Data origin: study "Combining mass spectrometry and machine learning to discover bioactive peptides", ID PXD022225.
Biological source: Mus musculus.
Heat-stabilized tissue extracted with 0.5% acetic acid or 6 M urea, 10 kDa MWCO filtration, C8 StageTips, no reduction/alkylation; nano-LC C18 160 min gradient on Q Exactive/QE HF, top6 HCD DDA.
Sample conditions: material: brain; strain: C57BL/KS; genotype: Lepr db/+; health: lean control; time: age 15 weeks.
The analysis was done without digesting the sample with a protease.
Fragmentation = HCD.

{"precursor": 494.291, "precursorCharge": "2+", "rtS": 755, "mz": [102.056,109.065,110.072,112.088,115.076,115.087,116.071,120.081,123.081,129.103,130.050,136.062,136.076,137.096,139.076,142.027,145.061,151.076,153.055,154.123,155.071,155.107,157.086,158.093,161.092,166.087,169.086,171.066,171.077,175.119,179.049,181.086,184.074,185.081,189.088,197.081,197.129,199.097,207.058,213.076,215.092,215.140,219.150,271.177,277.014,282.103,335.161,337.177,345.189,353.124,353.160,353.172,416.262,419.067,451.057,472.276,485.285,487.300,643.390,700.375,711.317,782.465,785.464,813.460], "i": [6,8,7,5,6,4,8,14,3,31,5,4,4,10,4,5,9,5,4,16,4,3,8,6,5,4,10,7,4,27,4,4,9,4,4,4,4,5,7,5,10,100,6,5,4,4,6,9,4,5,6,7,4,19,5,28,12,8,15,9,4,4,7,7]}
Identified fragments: {"112.088": "imm R-NH3", "158.093": "y1-NH3", "161.092": "a2", "171.077": "b2-H2O", "175.119": "y1", "189.088": "b2", "271.177": "y2-NH3", "345.189": "b3", "416.262": "y4", "485.285": "prec-H2O(2+)", "487.300": "y5", "643.390": "y7", "700.375": "b8", "782.465": "y8-NH3", "785.464": "a9", "813.460": "b9"}
Interpretation: TSRGVAGALR, probability 99%
Protein's organism: Mus musculus
Stretches of unproven order: T1-S2, G4-V5, G7-A8